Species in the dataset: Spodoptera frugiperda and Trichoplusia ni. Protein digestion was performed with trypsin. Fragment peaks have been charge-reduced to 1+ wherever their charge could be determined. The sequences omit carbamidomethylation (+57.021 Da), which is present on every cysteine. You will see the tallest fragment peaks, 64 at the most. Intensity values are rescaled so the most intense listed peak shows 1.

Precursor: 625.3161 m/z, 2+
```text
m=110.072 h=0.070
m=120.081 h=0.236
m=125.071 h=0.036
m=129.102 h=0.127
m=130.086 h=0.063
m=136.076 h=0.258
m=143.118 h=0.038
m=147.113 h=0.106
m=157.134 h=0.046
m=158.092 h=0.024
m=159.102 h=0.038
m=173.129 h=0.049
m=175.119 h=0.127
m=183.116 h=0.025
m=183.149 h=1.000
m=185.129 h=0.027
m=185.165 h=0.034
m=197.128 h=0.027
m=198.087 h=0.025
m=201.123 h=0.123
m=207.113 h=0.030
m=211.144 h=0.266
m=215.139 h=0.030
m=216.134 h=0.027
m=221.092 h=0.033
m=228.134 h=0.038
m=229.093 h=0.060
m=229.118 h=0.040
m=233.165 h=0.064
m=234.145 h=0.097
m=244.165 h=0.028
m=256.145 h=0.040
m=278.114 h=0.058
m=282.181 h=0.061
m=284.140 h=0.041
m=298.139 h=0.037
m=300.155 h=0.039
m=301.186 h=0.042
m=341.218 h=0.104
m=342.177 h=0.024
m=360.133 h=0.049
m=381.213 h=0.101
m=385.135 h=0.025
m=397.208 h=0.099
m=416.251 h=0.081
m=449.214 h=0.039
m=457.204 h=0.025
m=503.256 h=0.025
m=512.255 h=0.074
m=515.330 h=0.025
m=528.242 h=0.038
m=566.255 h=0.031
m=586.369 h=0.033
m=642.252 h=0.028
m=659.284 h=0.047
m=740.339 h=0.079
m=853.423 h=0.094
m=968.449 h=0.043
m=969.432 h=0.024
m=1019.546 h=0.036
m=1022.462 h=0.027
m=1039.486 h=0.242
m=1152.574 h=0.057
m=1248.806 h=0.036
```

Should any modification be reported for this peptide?
No modification to report.

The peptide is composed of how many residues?
The peptide has 11 residues.

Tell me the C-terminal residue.
Lysine (K)

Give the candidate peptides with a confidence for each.
* PIADINNMFSK (99%)

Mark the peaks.
183.149 is a2, 211.144 is b2, 1039.486 is y9, 120.081 is Imm-F, 129.102 is y1-H2O, 201.123 is internal DI-CO, 147.113 is y1, 381.213 is y3, 397.208 is b4, 234.145 is y2, 853.423 is y7, 740.339 is y6, 512.255 is y4, 130.086 is y1-NH3, 282.181 is b3, 229.093 is internal NN, 1152.574 is y10, 360.133 is internal NNM, 157.134 is internal IA-CO, 968.449 is y8, 229.118 is internal DI, 300.155 is internal IAD, 228.134 is internal IN, 216.134 is y2-H2O, 1022.462 is y9-NH3, 185.129 is internal IA, 457.204 is internal DINN, 342.177 is internal INN

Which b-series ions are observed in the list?
b2, b3 and b4.